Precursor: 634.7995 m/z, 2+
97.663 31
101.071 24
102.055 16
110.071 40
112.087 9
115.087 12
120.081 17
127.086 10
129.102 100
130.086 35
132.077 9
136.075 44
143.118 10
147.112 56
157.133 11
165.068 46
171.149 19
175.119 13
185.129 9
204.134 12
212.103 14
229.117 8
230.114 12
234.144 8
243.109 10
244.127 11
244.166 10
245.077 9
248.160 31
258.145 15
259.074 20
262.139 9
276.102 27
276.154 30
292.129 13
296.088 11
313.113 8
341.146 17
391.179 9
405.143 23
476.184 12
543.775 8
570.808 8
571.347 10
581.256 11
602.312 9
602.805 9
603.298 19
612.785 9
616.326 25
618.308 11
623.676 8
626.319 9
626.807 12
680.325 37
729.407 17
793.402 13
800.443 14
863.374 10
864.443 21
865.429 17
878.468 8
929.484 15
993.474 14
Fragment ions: 147.112: y1 +K, 248.160: y2 +T, 680.325: y6, 793.402: y7 +L, 864.443: y8 +A, 993.474: y9 +E, 276.102: b2 +M[+15.9949]Q, 405.143: b3 +E, 476.184: b4 +A, 129.102: y1-18, 130.086: y1-17, 616.326: y6-64, 729.407: y7-64, 212.103: b2-64, 259.074: b2-17, 341.146: b3-64, 101.071: imm. Q, 102.055: imm. E
Top hit: M[+15.9949]QEALGM[+15.9949]VETK
Reliability: 99%
Elemental formula: C51H89N13O20S2
Matched intensity: 44%
Neutral mass: 1267.584 Da
Residues the ladder does not order: M1-Q2, G6-E9

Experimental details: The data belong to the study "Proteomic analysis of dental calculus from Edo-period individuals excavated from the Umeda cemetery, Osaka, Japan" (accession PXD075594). Sample details: organism: Homo sapiens; material: dental calculus (archaeological). Proteins were proteolysed with trypsin. Mass spectrometer Q Exactive Plus, fragmentation HCD.